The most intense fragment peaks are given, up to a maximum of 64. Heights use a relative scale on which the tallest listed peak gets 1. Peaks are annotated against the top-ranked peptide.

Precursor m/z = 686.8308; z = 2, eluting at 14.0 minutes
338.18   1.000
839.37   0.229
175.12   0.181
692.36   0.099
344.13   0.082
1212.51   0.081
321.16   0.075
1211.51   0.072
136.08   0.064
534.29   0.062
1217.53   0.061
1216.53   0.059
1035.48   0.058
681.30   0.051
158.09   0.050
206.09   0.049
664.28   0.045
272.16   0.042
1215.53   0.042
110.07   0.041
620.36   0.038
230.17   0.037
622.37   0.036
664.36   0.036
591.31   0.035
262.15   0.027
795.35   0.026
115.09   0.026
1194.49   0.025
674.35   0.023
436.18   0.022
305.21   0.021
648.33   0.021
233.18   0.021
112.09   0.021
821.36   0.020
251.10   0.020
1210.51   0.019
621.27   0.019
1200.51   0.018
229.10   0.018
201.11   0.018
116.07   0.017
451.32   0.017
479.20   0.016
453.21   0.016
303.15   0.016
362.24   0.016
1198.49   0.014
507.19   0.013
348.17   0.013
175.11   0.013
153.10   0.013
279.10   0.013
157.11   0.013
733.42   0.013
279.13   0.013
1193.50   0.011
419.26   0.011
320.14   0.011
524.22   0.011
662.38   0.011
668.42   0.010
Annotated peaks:
* 175.12 = y1
* 338.18 = y2
* 453.21 = y3
* 681.30 = y5
* 839.37 = y7
* 362.24 = b1
* 419.26 = b2
* 534.29 = b3
* 591.31 = b4
* 692.36 = b5
* 1035.48 = b8
* 157.11 = y1-H2O
* 158.09 = y1-NH3
* 321.16 = y2-NH3
* 436.18 = y3-NH3
* 664.28 = y5-NH3
* 821.36 = y7-H2O
* 674.35 = b5-H2O
* 664.36 = a5
* 201.11 = PM-CO internal
* 229.10 = PM internal
* 251.10 = DY-CO internal
* 279.10 = DY internal
* 344.13 = PMD internal
* 507.19 = PMDY internal
* 112.09 = immonium R-NH3
* 136.08 = immonium Y
* 305.21 = whole tag
ID: [TMTpro]-GGDGTPMDYR (confidence 0.99)
Chemical formula: C51[13C]7H90N14[15N]2O20S
Monoisotopic mass: 1371.6414 Da
Mass error: +4.1 ppm
Intensity explained: 71%
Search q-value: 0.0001
Taxon: Mus musculus
Precursor neutral mass: 1371.647 Da
Order not shown by the fragments: P6-M7

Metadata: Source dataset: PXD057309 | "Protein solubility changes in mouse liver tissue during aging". The analysed material came from Mus musculus. Sample conditions: run type: fraction series; material: liver; fraction: 15. The protease here was trypsin. Fragmentation was carried out by HCD, with Orbitrap Exploris 480 as the instrument.